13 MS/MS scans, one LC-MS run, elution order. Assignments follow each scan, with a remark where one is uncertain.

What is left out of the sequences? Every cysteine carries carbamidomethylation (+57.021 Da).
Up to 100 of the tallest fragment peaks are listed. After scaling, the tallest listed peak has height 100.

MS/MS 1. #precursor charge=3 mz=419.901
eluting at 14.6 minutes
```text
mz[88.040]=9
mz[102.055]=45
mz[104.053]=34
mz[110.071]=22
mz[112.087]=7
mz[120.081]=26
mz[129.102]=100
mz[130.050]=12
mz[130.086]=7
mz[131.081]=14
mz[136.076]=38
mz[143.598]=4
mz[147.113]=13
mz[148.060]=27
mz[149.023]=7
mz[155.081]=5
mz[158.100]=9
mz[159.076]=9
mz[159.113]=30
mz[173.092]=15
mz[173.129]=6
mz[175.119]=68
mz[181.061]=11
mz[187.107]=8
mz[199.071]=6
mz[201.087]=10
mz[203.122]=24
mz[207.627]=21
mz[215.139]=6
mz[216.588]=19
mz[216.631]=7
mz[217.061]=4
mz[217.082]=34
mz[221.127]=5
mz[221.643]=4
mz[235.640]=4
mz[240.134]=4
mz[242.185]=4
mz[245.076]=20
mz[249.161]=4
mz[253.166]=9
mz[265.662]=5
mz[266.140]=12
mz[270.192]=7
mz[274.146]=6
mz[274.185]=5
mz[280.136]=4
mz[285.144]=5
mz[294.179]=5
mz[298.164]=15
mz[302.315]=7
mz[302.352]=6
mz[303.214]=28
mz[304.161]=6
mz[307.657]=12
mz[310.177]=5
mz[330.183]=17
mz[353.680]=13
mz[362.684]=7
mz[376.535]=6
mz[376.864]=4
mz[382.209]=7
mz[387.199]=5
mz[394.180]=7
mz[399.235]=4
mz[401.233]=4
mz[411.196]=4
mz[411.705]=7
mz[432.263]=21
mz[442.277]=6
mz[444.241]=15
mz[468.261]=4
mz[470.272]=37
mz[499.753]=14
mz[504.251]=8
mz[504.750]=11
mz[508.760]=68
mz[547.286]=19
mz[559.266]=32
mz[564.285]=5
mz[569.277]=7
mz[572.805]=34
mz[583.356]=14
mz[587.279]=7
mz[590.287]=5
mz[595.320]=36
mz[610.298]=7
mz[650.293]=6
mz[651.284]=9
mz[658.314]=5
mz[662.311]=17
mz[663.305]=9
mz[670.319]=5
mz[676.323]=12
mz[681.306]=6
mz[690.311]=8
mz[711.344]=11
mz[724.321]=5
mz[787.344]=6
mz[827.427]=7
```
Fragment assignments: {"y1 +R": 175.119, "y4++ +AQR": 265.662, "y5++ +E": 330.183, "y7++ +LD": 444.241, "y8++ +E": 508.760, "y9++ +K": 572.805, "y9+++": 382.209, "b2 +LK": 242.185, "y8-H2O++": 499.753, "immonium D": 88.040, "immonium E": 102.055, "immonium R-NH3": 112.087}
Call: LKELDEAQRR 70%
Probable co-eluting peptide: LRAEIEDEKR (3+), giving b2 270.192, y2 303.214, b4 470.272, y4 547.286, b5 583.356, y5 676.323, b7 827.427

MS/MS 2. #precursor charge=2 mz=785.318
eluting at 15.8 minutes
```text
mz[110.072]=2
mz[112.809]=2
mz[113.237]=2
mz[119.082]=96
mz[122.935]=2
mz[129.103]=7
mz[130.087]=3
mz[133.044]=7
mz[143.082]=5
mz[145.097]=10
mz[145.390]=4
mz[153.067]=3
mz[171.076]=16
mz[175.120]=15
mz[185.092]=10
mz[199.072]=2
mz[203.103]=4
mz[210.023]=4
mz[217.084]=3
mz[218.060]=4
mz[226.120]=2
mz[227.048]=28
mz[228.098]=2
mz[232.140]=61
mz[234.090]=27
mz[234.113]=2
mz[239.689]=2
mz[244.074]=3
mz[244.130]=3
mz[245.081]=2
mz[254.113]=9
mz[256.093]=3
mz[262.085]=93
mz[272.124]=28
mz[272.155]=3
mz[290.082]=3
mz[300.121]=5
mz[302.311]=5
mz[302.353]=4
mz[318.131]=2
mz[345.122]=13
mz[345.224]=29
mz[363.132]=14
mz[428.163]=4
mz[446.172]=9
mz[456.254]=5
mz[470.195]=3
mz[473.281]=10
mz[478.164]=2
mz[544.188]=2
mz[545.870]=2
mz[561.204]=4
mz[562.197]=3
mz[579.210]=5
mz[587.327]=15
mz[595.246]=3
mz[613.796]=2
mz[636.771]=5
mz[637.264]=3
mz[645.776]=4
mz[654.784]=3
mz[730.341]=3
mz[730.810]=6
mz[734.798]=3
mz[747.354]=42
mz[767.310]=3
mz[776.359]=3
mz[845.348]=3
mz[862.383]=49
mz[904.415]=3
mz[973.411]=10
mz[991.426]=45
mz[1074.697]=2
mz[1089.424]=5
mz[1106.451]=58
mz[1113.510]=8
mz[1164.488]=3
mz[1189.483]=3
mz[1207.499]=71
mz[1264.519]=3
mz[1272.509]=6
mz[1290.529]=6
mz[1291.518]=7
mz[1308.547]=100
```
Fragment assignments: -
Call: unassigned

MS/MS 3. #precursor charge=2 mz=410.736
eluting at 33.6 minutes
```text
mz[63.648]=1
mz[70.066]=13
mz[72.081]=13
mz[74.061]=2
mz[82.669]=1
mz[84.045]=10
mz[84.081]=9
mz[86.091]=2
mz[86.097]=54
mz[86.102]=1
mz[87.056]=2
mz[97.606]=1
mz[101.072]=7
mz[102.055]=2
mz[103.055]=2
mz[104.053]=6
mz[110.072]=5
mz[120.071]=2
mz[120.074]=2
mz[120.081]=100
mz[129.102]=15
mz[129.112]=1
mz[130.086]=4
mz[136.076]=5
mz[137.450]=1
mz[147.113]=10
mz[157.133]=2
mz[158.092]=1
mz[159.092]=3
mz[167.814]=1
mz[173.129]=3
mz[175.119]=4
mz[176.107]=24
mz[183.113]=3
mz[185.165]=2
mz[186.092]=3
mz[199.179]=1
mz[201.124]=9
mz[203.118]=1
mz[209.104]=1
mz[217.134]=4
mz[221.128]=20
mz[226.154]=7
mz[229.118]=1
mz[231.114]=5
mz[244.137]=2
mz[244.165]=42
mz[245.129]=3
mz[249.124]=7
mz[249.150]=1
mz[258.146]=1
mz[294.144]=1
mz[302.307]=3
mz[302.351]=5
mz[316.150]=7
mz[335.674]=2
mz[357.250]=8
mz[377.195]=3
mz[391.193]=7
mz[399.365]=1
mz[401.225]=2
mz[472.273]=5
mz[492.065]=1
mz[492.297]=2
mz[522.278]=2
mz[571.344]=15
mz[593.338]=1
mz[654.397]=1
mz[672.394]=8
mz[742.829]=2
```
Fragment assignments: -
Call: none found

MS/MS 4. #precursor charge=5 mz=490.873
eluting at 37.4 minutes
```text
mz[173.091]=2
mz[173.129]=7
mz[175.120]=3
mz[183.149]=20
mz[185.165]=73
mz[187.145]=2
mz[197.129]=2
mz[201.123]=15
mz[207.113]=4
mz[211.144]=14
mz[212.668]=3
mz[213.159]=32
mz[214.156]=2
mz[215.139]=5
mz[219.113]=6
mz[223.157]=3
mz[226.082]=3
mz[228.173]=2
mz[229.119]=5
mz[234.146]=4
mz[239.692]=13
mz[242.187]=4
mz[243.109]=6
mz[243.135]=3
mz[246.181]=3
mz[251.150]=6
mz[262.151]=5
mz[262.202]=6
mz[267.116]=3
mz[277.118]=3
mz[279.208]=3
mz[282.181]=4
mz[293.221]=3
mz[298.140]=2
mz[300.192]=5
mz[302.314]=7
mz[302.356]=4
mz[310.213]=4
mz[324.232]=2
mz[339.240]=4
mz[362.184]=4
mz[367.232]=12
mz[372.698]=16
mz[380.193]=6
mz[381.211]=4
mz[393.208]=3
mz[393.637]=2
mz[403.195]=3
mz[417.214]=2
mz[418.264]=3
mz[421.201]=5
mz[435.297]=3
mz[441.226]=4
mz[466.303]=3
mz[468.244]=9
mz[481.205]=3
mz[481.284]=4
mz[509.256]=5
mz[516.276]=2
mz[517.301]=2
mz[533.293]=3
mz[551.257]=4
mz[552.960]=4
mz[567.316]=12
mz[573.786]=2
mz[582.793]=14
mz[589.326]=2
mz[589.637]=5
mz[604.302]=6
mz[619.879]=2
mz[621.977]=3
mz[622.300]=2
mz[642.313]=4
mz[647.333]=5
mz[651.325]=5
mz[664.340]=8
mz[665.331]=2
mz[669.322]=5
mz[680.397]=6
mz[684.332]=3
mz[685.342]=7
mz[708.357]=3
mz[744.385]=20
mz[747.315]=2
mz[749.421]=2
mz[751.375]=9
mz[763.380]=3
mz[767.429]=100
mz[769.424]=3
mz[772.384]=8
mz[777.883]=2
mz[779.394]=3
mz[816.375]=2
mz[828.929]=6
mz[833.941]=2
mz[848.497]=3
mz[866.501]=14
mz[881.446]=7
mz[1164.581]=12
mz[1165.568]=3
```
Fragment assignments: -
Call: unidentified
Part of the spectrum fits: IKPLVNQIEIHPWHPNDATVK (5+), giving b2 242.187, y2 246.181, b3 339.240, y4 418.264, y5 533.293, y6 647.333, y7 744.385, y8 881.446, y10 1164.581

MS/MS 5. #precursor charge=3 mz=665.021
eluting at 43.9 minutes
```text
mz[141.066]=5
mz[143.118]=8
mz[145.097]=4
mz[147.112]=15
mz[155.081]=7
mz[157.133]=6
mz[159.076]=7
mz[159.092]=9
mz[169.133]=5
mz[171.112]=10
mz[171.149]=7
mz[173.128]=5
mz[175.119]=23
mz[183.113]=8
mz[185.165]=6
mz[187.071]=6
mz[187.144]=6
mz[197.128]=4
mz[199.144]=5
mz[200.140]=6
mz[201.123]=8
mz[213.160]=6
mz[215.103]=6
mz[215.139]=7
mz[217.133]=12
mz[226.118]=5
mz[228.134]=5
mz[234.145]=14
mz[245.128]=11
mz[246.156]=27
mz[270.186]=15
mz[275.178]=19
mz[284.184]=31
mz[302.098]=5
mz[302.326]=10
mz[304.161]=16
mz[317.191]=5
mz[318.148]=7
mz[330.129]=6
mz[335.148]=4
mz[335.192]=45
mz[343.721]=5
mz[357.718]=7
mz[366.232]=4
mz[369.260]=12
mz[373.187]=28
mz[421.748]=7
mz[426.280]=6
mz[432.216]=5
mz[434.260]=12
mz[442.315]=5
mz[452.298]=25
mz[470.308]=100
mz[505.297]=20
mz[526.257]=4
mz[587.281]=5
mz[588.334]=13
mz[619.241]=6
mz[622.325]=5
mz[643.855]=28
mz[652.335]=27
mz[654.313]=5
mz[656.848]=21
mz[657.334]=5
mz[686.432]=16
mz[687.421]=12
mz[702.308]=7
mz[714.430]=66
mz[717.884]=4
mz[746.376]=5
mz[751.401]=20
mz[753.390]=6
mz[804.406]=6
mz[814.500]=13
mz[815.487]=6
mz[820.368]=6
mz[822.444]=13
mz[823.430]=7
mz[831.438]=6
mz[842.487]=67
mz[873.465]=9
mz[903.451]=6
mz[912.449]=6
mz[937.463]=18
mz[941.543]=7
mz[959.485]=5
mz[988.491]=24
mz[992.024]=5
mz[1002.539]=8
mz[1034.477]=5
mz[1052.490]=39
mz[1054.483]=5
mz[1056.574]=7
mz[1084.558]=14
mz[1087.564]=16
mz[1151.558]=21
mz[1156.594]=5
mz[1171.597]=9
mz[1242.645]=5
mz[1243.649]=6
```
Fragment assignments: -
Call: unknown

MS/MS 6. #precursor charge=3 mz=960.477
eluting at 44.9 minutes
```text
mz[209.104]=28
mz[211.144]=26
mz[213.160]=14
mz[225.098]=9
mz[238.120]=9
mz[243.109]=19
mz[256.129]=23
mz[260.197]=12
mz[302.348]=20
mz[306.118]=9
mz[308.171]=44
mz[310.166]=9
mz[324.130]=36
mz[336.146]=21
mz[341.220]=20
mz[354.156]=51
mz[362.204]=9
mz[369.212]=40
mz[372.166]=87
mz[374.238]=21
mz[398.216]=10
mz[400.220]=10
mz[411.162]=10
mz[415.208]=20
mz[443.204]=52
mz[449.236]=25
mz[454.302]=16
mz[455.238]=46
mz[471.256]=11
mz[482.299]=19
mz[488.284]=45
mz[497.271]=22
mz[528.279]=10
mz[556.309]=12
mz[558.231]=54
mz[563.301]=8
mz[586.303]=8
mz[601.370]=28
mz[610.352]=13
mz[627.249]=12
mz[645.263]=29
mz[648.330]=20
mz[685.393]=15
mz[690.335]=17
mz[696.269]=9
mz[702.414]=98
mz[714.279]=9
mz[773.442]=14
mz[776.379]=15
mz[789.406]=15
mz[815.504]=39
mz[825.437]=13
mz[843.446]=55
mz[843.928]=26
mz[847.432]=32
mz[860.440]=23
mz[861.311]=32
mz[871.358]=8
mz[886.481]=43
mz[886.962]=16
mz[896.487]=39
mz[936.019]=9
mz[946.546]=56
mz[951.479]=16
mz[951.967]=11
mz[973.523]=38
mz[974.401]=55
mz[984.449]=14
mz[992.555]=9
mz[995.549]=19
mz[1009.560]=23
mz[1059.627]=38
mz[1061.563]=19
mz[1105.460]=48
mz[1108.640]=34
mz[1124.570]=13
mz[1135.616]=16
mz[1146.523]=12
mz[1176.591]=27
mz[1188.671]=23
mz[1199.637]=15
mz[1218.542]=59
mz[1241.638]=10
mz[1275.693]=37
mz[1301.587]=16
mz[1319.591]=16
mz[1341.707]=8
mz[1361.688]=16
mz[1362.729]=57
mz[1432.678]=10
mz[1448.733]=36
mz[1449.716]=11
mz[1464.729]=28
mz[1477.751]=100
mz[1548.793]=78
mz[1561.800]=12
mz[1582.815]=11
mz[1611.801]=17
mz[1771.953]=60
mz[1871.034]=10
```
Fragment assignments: -
Call: no reliable match
Part of the spectrum fits: IPSAIQSQAIVPIISGKDTIAQAQSGTGK (3+), giving b2 211.144, y4 362.204, b4 369.212, y5 449.236, b5 482.299, b6 610.352, y7 648.330, y9 847.432, b9 896.487, y11 1061.563, b11 1108.640, y12 1176.591, y15 1448.733, y18 1771.953, y19 1871.034

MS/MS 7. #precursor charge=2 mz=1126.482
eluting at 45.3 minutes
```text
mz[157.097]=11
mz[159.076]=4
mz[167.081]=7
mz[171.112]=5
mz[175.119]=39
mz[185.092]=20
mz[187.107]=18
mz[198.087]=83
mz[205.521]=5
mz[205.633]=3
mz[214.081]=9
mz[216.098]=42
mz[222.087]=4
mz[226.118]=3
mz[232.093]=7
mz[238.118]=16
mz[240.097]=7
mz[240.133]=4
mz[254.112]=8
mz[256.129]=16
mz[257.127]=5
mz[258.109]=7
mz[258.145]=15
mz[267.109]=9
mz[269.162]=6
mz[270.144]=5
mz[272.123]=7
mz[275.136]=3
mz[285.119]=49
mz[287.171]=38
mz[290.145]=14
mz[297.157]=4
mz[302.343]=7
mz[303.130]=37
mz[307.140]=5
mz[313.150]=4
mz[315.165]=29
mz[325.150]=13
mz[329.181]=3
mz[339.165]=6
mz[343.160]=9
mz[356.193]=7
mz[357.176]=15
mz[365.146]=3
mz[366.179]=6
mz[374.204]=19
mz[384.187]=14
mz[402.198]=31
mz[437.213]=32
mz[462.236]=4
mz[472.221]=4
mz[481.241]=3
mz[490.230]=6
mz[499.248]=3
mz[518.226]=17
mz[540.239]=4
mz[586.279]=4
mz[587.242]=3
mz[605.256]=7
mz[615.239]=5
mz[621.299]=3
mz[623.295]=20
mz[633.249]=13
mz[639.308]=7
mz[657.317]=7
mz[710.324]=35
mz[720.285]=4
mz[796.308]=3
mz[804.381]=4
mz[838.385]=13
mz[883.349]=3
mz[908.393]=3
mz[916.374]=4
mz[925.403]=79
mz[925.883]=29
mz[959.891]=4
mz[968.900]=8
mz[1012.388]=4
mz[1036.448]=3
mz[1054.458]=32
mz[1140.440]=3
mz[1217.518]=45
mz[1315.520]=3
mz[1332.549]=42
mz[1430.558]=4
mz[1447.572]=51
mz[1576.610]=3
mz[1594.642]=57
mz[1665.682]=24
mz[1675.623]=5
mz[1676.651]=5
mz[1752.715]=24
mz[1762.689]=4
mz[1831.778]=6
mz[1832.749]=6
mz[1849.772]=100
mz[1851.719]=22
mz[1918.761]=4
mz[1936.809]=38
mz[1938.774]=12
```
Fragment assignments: -
Call: no peptide assigned
Part of the spectrum fits: GSAVSPSAFDDYESQSWFDR (2+), giving y1 175.119, b3 216.098, y2 290.145, b4 315.165, b5 402.198, y3 437.213, b6 499.248, b7 586.279, y4 623.295, b8 657.317, y5 710.324, y6 838.385, y8 1054.458, y9 1217.518, y10 1332.549, y11 1447.572, y12 1594.642, y13 1665.682, y14 1752.715, y15 1849.772, y16 1936.809

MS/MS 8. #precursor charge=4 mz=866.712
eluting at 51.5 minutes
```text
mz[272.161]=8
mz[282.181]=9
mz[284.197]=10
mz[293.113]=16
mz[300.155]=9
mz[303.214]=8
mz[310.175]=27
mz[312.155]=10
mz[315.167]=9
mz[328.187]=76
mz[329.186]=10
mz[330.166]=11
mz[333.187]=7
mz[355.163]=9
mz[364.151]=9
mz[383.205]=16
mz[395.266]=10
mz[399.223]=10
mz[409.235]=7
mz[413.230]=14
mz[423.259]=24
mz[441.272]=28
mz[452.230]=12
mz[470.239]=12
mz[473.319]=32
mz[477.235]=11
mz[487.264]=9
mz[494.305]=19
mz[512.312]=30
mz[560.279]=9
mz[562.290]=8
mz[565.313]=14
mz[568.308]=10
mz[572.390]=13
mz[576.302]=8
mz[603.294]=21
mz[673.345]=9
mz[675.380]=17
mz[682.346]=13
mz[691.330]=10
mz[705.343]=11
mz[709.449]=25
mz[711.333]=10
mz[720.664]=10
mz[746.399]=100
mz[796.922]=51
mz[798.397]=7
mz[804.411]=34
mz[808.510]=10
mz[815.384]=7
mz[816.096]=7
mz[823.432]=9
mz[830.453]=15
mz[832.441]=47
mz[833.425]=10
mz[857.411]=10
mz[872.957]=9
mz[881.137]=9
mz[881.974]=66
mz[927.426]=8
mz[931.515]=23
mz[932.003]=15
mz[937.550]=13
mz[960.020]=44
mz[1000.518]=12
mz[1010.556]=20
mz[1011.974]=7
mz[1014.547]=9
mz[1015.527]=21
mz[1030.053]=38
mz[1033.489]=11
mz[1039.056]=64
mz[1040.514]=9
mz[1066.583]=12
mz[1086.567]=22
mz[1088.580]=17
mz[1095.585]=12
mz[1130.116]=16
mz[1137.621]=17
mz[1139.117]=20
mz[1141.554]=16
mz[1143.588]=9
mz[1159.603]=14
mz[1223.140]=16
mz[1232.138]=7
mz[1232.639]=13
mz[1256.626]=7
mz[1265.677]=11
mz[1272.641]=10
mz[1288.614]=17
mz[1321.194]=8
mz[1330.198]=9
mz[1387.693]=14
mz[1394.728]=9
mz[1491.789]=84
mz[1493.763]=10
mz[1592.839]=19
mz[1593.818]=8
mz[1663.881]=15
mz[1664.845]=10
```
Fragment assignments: -
Call: not identified

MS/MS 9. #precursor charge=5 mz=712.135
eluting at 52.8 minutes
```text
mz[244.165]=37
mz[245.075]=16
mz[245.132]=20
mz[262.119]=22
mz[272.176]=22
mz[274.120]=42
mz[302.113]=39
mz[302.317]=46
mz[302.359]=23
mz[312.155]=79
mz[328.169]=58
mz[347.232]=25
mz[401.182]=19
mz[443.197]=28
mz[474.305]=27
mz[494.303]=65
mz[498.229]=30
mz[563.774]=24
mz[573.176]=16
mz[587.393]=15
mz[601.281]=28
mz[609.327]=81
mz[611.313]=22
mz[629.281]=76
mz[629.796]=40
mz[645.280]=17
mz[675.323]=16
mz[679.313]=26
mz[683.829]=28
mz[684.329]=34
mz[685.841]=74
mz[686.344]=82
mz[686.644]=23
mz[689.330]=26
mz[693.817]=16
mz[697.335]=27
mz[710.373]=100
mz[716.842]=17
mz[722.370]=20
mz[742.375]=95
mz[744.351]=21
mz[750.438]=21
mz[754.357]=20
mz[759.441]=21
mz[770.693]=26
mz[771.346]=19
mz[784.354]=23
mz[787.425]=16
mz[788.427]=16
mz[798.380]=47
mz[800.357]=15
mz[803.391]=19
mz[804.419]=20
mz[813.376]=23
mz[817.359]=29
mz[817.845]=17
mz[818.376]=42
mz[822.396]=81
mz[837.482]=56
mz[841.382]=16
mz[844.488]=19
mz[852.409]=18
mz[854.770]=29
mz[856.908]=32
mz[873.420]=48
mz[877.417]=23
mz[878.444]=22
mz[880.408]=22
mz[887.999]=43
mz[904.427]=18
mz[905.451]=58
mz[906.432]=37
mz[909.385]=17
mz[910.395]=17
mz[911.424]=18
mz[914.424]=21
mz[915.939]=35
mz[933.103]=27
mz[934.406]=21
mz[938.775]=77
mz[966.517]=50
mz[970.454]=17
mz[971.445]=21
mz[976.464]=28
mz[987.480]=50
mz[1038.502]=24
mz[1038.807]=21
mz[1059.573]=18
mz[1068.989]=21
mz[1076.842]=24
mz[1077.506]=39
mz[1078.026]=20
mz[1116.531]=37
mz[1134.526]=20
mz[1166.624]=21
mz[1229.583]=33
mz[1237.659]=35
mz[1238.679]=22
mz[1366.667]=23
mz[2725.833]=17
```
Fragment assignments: -
Call: not identified

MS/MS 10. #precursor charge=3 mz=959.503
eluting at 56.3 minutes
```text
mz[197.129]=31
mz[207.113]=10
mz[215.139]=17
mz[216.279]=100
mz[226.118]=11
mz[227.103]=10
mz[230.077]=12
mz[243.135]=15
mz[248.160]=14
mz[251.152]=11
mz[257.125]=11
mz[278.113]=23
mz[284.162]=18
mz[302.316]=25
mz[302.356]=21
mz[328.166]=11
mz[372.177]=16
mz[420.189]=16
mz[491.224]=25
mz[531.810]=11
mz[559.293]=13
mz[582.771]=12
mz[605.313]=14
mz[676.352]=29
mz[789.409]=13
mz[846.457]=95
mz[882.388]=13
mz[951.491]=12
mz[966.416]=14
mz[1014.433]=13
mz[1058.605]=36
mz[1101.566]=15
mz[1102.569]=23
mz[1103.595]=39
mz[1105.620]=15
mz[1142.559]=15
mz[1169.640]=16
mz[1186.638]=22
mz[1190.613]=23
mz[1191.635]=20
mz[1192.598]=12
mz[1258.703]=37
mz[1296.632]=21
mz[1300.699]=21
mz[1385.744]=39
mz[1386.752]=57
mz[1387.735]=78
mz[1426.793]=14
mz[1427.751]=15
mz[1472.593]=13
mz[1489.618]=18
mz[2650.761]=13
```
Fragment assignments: {"y2 +TK": 248.160, "y5 +DEL": 605.313, "y6 +A": 676.352, "y8 +GL": 846.457, "y10 +VI": 1058.605, "y12 +NQ": 1300.699, "b4": 420.189, "b5 +A": 491.224, "y11-NH3": 1169.640, "int(EEL)": 372.177}
Call: AAYNALESKKEELENQVIGLADELTK 90%
Molecular formula: C125H206N32O45
Monoisotopic mass: 2875.4815 Da
Explained intensity: 24%
Protein's organism: Giardia duodenalis
Order not shown by the fragments: A1-N4, L6-E14, N15-Q16, V17-I18, G19-L20, D22-L24, T25-K26

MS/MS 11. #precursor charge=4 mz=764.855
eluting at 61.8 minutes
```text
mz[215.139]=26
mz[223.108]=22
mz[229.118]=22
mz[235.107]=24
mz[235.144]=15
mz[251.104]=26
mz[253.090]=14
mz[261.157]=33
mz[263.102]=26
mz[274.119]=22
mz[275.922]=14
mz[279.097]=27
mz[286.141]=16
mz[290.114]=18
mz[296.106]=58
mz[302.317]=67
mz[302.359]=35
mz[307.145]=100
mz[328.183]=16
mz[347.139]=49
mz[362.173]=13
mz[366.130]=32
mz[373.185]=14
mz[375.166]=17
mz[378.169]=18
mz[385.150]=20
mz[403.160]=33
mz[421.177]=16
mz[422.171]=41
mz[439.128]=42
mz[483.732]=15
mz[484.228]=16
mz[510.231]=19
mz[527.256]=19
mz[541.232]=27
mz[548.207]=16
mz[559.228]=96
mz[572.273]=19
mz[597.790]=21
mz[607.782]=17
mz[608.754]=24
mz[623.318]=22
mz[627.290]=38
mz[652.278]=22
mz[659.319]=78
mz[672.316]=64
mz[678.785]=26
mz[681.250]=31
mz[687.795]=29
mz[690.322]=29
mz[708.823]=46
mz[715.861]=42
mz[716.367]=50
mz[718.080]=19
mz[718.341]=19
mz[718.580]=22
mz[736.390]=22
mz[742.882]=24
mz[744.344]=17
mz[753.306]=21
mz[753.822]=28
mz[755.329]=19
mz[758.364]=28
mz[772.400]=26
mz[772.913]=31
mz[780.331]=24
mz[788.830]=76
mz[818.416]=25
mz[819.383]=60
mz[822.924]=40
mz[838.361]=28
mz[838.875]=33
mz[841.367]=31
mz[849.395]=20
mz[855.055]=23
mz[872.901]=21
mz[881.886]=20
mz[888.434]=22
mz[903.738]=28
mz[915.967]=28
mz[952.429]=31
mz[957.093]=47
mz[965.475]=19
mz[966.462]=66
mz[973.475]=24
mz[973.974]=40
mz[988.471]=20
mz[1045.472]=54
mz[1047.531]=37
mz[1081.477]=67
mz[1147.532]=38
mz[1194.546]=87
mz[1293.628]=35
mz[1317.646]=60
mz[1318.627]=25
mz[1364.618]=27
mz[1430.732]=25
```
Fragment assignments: -
Call: unknown
Part of the spectrum fits: SVCYDEAGNRLHSAMAVLDFFLHDCK (4+), giving y2 307.145, b3 347.139, y3 422.171, y4 559.228, y5 672.316, y6 819.383, y8 1081.477, y10 1293.628

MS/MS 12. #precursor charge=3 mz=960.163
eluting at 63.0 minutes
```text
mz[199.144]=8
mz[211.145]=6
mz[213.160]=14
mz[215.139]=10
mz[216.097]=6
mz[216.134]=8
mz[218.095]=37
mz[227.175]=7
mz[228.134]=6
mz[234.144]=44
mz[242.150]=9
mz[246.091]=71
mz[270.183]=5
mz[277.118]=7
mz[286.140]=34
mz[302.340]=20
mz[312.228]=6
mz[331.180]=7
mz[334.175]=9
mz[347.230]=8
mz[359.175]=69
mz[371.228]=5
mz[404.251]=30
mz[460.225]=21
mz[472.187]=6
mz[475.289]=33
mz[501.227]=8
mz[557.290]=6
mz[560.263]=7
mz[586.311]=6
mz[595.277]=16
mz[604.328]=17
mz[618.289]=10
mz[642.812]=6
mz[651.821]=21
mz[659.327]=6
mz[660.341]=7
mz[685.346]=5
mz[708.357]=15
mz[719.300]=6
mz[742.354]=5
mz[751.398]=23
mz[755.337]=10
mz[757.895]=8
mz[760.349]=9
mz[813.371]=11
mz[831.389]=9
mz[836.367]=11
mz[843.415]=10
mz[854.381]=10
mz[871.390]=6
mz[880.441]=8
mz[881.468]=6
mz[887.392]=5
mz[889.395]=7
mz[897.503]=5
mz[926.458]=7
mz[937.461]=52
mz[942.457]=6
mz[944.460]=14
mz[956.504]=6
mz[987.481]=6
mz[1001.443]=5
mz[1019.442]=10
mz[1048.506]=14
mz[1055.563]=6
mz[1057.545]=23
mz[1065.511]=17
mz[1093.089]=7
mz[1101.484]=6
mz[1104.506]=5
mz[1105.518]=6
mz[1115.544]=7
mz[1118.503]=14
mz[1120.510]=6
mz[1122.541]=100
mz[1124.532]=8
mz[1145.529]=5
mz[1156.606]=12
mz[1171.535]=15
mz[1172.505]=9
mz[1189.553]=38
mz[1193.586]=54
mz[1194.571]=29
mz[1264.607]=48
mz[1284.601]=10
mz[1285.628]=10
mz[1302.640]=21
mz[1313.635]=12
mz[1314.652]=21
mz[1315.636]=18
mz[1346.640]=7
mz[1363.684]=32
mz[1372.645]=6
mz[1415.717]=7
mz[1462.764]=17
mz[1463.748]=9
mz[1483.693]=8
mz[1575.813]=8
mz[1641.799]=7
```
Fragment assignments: -
Call: no peptide assigned
Part of the spectrum fits: NMITGTSQADVAILVVAAGQGEFEAGISK (3+), giving y2 234.144, b2 246.091, y3 347.230, b3 359.175, y4 404.251, b4 460.225, y5 475.289, y6 604.328, b6 618.289, y7 751.398, y8 880.441, y9 937.461, b10 1019.442, y11 1122.541, b12 1189.553, y12 1193.586, b13 1302.640, y14 1363.684, b14 1415.717

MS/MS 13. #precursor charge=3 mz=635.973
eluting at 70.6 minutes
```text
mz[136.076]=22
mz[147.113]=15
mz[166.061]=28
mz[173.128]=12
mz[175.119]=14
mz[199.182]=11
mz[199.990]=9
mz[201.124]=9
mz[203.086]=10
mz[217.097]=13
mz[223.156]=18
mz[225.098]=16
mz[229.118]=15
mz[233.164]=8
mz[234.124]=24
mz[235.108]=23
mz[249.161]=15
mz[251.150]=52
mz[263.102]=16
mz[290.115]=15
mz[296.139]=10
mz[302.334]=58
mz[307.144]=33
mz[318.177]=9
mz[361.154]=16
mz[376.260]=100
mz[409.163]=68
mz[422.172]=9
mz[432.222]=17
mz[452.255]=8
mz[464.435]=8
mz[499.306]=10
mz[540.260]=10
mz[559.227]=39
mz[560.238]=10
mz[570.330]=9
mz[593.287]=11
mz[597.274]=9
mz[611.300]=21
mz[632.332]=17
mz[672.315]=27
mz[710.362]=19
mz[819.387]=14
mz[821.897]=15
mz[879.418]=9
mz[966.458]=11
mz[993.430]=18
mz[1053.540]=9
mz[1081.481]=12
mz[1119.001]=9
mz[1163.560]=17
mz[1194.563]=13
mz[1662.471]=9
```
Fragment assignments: -
Call: no confident match

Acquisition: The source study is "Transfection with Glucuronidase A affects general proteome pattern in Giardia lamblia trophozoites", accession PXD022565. Species: Giardia duodenalis assemblage B. Conditions of this sample: strain: WBC6; material: trophozoites; genotype: wild type (untransfected); medium: modified TYI-S-33. Digestion enzyme: trypsin. Which instrument and fragmentation? Q Exactive HF and HCD.